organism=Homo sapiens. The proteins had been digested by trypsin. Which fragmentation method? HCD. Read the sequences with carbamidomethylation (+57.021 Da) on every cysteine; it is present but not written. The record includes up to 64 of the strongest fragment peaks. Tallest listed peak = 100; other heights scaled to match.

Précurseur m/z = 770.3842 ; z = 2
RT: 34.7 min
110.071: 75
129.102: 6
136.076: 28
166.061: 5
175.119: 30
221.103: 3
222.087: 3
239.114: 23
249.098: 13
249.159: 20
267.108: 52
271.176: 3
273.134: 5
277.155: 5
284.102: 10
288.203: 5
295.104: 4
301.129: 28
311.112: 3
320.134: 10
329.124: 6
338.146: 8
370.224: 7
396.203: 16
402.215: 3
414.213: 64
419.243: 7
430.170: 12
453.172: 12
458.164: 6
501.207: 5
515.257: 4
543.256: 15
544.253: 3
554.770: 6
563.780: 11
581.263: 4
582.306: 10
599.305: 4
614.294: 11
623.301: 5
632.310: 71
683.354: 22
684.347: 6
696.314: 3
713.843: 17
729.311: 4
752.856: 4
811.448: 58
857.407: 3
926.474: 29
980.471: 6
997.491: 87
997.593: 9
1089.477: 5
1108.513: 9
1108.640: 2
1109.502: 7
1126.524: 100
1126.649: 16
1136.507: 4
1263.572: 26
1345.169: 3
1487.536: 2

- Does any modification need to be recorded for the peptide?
  Nope.

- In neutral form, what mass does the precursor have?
  1538.754 Da; that is (m/z − 1.00728) times 2.

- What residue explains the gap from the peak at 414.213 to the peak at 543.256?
  Gap 129.043: glutamate (E), residue mass 129.043.

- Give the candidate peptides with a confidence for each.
  LYHEADKTYMLR
P(correct): 99%
Also possible: none

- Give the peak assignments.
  {"H immonium": 110.07, "Y immonium": 136.08, "y1+": 175.12, "int HE-CO": 239.11, "int HE-H2O": 249.10, "a2+": 249.16, "int HE": 267.11, "y2-NH3+": 271.18, "int YH-CO": 273.13, "b2+": 277.16, "y2+": 288.20, "int YH": 301.13, "int HEA-H2O": 320.13, "int HEA": 338.15, "b3-H2O+": 396.20, "y3-NH3+": 402.22, "b3+": 414.21, "y3+": 419.24, "int YHE": 430.17, "int HEAD": 453.17, "int YHEA": 501.21, "a4+": 515.26, "b4+": 543.26, "y9-H2O++": 554.77, "y9++": 563.78, "y4+": 582.31, "b5+": 614.29, "y10-H2O++": 623.30, "y10++": 632.31, "y5+": 683.35, "y11++": 713.84, "y6+": 811.45, "b7+": 857.41, "y7+": 926.47}

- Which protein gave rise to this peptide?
  TIP41-like protein (TIPRL, O75663), residues 201 to 212.

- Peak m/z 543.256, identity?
  mz=543.256; ion=b4+; description=the first 4 residues (LYHE), charge 1+

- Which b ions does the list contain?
  b2, b3, b4, b5 and b7.